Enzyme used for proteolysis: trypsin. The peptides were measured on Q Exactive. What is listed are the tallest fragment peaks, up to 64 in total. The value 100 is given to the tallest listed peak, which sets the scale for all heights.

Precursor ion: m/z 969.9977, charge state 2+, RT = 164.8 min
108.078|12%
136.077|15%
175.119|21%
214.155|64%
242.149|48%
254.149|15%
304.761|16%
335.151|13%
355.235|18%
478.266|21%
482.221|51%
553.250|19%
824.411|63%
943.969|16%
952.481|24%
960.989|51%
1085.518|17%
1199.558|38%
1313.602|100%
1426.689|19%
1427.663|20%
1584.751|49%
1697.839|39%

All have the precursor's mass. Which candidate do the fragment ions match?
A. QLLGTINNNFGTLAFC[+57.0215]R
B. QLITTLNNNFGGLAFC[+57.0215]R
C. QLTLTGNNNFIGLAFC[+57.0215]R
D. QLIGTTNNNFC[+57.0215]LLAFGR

The answer is A. b and y ions with a match: 13 for A, 8 for B, 6 for C and 6 for D.

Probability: 99%
Assigned peaks:
1313.602,y11
214.155,a2
824.411,y7
482.221,y3
960.989,precursor-H2O^2
1584.751,y14
242.149,b2
1697.839,y15
1199.558,y10
175.119,y1
553.250,y4
1426.689,y12
355.235,b3
1085.518,y9
335.151,y2